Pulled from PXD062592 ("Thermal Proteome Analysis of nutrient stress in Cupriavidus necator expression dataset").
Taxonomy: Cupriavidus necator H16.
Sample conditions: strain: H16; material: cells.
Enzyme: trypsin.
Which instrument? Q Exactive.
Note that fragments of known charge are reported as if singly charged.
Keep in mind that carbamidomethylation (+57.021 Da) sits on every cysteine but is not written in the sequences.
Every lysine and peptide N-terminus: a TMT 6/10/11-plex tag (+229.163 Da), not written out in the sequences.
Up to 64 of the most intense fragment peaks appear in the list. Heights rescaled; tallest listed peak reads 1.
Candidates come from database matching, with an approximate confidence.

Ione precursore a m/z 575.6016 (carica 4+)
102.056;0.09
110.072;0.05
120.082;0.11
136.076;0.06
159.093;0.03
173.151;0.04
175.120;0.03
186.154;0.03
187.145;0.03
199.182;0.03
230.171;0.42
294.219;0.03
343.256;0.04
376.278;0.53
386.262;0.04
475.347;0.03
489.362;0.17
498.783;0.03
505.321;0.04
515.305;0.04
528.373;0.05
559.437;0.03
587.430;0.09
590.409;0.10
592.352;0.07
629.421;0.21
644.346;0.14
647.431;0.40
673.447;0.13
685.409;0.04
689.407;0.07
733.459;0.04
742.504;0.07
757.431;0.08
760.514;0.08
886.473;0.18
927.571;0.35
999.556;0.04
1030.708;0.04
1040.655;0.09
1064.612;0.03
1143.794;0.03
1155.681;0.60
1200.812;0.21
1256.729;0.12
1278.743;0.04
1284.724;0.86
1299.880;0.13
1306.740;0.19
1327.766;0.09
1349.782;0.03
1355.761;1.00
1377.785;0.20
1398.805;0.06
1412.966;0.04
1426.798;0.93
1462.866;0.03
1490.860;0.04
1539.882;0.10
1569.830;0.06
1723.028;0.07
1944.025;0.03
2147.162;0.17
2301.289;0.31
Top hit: KPGADIDEAALIGTLK (prob. 99%)
Molecular formula: C95[13C]12H182N21[15N]3O30
Theoretical neutral mass: 2298.3767 Da
Explained intensity: 67%
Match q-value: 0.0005
Order not fixed by the main ion series: P2-D5
Ions assigned:
b9	1355.761
b10	1426.798
b8	1284.724
b7	1155.681
y1	376.278
cleaved tag	230.171
y4	647.431
b5	927.571
y4-H2O	629.421
y2	489.362
a8	1256.729
y3	590.409
b11	1539.882
a9	1327.766
b6	1040.655
b1	587.430
imm(E)	102.056
y5	760.514
y5-H2O	742.504
a10	1398.805
a1	559.437
b1++	294.219